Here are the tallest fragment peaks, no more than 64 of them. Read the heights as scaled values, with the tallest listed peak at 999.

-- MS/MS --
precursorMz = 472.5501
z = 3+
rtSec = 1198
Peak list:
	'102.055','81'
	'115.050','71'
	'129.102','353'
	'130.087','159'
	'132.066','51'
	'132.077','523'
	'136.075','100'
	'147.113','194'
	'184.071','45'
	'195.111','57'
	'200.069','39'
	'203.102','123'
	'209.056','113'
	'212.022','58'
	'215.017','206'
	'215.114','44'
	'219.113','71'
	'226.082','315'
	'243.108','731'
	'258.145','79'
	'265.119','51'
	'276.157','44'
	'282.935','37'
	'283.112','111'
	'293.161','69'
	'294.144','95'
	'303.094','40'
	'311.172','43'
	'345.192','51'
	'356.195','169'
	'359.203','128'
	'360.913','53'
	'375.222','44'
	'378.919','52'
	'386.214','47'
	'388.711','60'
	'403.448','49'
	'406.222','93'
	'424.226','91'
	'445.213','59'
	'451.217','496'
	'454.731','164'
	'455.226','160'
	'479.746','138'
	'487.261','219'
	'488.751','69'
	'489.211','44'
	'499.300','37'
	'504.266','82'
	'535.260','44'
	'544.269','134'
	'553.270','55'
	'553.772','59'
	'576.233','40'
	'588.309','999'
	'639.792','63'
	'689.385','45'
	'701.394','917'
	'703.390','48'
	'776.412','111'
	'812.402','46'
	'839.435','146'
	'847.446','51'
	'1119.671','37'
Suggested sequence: M(ox)YEEASGKEVEK (secure, 99%)
Modifications: oxidation on M1; Explained intensity: 29%; Taxon: Saccharomyces cerevisiae; Order not shown by the fragments: M1-Y2, G7-K8
Peaks accounted for:
precursor-CH4SO+++: 451.22
y1-H2O: 129.10
y1: 147.11
y1-NH3: 130.09
y9-H2O++: 479.75
y10-H2O++: 544.27
y7: 776.41
a2: 283.11
immonium Y: 136.08
y8++: 424.23
y4: 504.27
immonium E: 102.06
y2-H2O: 258.15
y9++: 488.75
y7++: 388.71
y10++ M+1: 553.77
y10++: 553.27
y6++: 345.19
y8: 847.45
y6: 689.39
y2: 276.16
y3: 375.22
b5-CH4SO: 576.23

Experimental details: Sampled organism(s): Saccharomyces cerevisiae. Study of how the Cdc5 kinase phosphorylates the nuclease Exo1 during meiotic recombination in budding yeast. TAP-tagged Exo1 was pulled down from synchronous ndt80-deleted meiotic cells after induction of CDC5, and the gel band was analysed to map phosphorylated residues. Experimental condition: strain: VBD2070; material: meiotic cells; genotype: ndt80 deletion, Exo1-TAP, inducible CDC5; treatment: CDC5 induction; time: 8 h 15 min in meiosis (1 h 15 min after CDC5 induction); medium: sporulation medium; extract: Exo1-TAP pull-down, excised gel band. Enzyme: trypsin. MS2 spectra: HCD, acquired on Q Exactive HF-X.